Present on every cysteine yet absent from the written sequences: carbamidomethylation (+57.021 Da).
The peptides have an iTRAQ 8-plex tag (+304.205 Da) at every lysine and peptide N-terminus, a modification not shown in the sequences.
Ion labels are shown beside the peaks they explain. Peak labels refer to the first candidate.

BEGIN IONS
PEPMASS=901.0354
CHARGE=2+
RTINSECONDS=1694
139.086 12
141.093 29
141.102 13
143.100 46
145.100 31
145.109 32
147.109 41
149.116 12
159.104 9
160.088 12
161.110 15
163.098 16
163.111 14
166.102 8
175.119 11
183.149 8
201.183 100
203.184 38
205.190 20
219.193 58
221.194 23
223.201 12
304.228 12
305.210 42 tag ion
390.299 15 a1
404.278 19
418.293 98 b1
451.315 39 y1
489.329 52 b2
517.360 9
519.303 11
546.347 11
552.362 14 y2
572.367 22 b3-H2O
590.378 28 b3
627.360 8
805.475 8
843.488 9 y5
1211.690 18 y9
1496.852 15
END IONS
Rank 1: LATPISASGFTK - 99%
Modified residues: only the fixed ones
Elemental formula: C68[13C]14H137N19[15N]2O23
Error: -2.4 ppm
Share of listed intensity explained: 34%
Protein match: Photosystem I reaction center subunit XI (psaL, B0JT88)
Cleavage: one end was not made by the enzyme

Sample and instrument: The biological material was derived from Microcystis aeruginosa. Cells ground in liquid nitrogen, TCA/acetone precipitation, SDT lysis, FASP trypsin digestion, 8-plex iTRAQ labelling, pooled, SCX fractionation into 15 fractions, C18 nanoLC-MS/MS (60 min) on Q Exactive, positive mode, top-10 HCD. Experimental condition: strain: FACHB-905; material: cells; medium: BG-11 with varied phosphorus; time: 7 days; mixed conditions: phosphorus 5.4 mg/L (2 replicates), 0.054 mg/L (3 replicates), 0 mg/L (3 replicates); fraction: SCX fraction 5. The proteins were cleaved with trypsin. Measured on Q Exactive HF (HCD).